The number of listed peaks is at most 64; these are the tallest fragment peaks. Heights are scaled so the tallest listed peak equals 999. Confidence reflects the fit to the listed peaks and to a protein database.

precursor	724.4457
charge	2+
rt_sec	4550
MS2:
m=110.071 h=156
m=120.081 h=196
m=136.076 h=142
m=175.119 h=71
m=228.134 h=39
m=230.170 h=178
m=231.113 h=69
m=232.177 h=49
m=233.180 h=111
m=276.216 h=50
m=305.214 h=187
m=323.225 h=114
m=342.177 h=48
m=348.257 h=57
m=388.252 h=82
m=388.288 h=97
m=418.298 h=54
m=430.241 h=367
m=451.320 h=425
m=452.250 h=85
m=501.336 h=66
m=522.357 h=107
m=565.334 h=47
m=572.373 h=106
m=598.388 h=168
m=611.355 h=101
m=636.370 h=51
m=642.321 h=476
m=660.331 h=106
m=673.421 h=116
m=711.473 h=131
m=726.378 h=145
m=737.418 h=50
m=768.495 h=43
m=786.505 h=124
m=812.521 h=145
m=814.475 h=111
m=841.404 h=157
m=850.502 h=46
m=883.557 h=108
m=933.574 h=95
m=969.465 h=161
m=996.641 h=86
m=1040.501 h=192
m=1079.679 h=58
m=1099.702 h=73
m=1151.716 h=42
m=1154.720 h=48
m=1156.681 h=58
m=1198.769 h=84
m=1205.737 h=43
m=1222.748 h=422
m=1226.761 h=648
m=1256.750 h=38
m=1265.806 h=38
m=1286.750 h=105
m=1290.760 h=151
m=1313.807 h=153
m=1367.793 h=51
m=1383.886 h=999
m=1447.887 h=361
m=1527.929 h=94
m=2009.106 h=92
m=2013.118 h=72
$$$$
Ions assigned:
451.32 → y1 +K(tmtpro)
598.39 → y2 +F
711.47 → y3 +L
812.52 → y4 +T
883.56 → y5 +A
996.64 → y6 +L
452.25 → b1 +(tmtpro)-M(ox)
565.33 → b2 +L
636.37 → b3 +A
737.42 → b4 +T
850.50 → b5 +L
501.34 → b2-CH4SO
572.37 → b3-CH4SO
673.42 → b4-CH4SO
786.51 → b5-CH4SO
933.57 → b6-CH4SO
1447.89 → parent
120.08 → Imm-F
305.21 → cleaved tag
Peptide candidates:
#1 (tmtpro)-M(ox)LATLFK(tmtpro) | 0.99
Formula: C55[13C]14H116N10[15N]4O16S | Theoretical neutral mass: 1446.8766 Da | Intensity explained: 28% | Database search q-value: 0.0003 | Protein's organism: Rattus norvegicus | Residues whose order the peaks leave open: none

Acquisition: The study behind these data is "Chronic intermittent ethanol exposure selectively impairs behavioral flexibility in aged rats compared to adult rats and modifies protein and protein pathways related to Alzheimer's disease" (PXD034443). Source organism: Rattus norvegicus. Recorded for this sample: material: hippocampus; time: aged (70 weeks old at start); tmt mix: ethanol gavage and water gavage rats; fraction: 22. The proteins were cleaved with trypsin. Spectra were acquired on Q Exactive HF.